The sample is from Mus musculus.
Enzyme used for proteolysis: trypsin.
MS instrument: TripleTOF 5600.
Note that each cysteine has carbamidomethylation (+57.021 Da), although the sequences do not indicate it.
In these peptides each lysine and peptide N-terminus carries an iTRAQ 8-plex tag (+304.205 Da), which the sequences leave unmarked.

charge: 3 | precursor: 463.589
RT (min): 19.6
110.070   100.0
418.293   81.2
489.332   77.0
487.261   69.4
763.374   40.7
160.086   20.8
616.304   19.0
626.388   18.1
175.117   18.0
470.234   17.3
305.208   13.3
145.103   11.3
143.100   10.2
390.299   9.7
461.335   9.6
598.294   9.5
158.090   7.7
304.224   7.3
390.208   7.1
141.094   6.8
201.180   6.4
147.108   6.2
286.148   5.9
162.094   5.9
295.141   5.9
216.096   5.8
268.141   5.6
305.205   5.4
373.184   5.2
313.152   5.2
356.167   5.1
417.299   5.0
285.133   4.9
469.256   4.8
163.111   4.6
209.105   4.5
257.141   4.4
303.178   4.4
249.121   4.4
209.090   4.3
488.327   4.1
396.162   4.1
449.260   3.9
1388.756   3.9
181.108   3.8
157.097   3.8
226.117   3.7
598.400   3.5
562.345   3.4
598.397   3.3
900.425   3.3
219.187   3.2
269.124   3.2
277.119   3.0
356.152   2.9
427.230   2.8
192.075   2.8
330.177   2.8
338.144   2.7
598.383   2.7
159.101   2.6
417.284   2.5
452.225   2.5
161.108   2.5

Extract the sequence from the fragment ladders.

Precursor at m/z 463.589 and 3+, hence neutral mass 1387.745 Da.

Stepping through the y ions from the C-terminus, beginning from water plus a proton (19.018):
y1 175.117: +156.099 = R
y2 303.178: +128.061 = Q
y3 390.208: +87.030 = S
y4 487.261: +97.053 = P
y5 616.304: +129.043 = E
y6 763.374: +147.070 = F
y7 900.425: +137.051 = H
Last y -> MH+ (whole peptide): 488.33 = a gap (could be A + L/I, after taking off the terminal +304.21, in either order)

b series, N-terminal end first, starting from the mass of a proton (1.007):
b1 418.293: +417.286 = L/I with the terminal +304.21
b2 489.332: +71.039 = A
b3 626.388: +137.056 = H

Peptide: LAHFEPSQR | calculated mass: 1387.752 Da. The steps do not tell L from I, so the letters chosen there are not shown by the ladders.

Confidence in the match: confident
Peak assignments:
imm H 110.070
b1 418.293
b2 489.332
y4 487.261
y6 763.374
y5 616.304
b3 626.388
y1 175.117
y4-NH3 470.234
a1 390.299
a2 461.335
y5-H2O 598.294
y1-NH3 158.090
y3 390.208
y2-NH3 286.148
internal-PSQ-H2O 295.141
internal-SQ 216.096
y3-NH3 373.184
internal-PSQ 313.152
internal-AHF 356.167
internal-HF 285.133
y4-H2O 469.256
internal-HF-CO 257.141
y2 303.178
internal-FE-CO 249.121
precursor 1388.756
a3 598.397
y7 900.425
internal-FE 277.119